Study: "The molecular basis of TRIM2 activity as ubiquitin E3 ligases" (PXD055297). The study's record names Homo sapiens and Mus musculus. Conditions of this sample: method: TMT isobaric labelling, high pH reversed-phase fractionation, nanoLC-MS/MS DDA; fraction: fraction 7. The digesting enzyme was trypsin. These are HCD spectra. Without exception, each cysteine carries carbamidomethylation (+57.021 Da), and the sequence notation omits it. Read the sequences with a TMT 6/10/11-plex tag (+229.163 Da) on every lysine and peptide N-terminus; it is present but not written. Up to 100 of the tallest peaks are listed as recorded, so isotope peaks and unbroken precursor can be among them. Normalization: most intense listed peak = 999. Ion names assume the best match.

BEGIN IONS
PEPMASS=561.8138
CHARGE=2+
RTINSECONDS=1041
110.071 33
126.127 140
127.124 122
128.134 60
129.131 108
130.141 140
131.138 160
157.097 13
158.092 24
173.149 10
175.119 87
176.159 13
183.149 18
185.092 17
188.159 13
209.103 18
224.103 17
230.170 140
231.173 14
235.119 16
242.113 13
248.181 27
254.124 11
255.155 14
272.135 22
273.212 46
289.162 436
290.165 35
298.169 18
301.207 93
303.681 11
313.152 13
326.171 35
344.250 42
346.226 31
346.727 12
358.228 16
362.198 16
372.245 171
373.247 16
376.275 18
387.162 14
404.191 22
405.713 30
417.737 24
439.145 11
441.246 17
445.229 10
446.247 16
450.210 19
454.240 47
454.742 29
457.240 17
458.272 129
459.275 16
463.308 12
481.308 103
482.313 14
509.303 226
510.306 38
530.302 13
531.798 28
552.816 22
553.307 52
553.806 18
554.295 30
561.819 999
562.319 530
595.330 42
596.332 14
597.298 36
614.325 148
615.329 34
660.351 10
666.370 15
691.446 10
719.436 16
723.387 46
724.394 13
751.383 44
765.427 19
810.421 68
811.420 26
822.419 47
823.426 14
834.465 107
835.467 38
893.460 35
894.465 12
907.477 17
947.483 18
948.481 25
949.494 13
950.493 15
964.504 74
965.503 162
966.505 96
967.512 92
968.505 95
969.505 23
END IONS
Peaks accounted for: 175.119: y1, 289.162: y3, 404.191: y4, 614.325: y6, 751.383: y7, 822.419: y8, 301.207: b1, 372.245: b2, 509.303: b3, 303.681: b4++, 719.436: b5, 834.465: b6, 417.737: b6++, 446.247: b7++, 158.092: y1-NH3, 272.135: y3-NH3, 387.162: y4-NH3, 597.298: y6-NH3, 273.212: a1, 344.250: a2, 481.308: a3, 691.446: a5, 209.103: AH internal, 235.119: HP internal, 326.171: PLD internal, 110.071: imm H, 230.170: intact tag, 126.127: tag reporter, 127.124: tag reporter, 128.134: tag reporter, 129.131: tag reporter, 130.141: tag reporter, 131.138: tag reporter, 231.173: intact tag 13C, 290.165: y3 13C, 373.247: b2 13C, 482.313: a3 13C, 510.306: b3 13C, 615.329: y6 13C, 823.426: y8 13C, 835.467: b6 13C
What it could be: {"AAHPLDGGR": 0.99}
Modified residues: only the fixed ones
Elemental formula: C45[13C]4H80N15[15N]O14
Calculated mass: 1121.6144 Da
Cleavages seen: 8 of 8
Measured neutral mass: 1121.613 Da
Peptide ends: one end was not made by the enzyme